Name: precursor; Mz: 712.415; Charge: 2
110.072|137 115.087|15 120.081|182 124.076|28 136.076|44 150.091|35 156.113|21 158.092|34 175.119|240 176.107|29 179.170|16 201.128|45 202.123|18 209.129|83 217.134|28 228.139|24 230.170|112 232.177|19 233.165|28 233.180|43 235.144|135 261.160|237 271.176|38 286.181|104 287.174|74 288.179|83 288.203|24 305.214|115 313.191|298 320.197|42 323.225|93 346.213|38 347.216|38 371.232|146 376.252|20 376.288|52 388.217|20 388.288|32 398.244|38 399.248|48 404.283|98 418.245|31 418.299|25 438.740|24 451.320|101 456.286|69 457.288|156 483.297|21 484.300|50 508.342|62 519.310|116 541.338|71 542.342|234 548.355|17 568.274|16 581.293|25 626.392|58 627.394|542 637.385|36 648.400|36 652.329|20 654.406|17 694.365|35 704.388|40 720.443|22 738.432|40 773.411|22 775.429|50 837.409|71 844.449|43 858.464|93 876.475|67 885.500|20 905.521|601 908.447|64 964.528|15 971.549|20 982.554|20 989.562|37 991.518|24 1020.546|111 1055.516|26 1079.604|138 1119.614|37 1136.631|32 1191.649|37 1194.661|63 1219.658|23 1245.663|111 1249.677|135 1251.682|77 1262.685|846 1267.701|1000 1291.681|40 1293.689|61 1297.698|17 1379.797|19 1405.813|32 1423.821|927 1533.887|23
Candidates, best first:
- [TMTpro]-VDGQATLFLR [0.99]
Monoisotopic mass: 1422.8156 Da | Backbone bonds with an ion: 8 of 9 | Source protein: Integrin alpha-3 (ITGA3, A0A9F2KVI7) | Protein positions: 955-964 | Protein's organism: Python bivittatus | Measured neutral mass: 1422.815 Da | Order not shown by the fragments: G3-Q4
Explained peaks:
mz,ion
120.081,Imm-F
158.092,y1-NH3
175.119,y1
271.176,y2-NH3
286.181,ATL internal
288.203,y2
305.214,cleaved tag
376.288,a1
404.283,b1
418.245,y3-NH3
519.310,b2
548.355,y4
704.388,b4
720.443,y6
775.429,b5
858.464,b6-H2O
876.475,b6
905.521,y8
971.549,b7-H2O
989.562,b7
1020.546,y9
1136.631,b8
1423.821,parent

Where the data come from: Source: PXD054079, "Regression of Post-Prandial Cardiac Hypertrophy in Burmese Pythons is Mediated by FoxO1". Sample from Python bivittatus. The sample: material: heart ventricle tissue; mixed: pooled feeding timepoints (TMT multiplex). Enzymatic digestion was performed using trypsin. The data come from Q Exactive HF-X. The software merged each recognised isotope cluster into one peak at charge 1.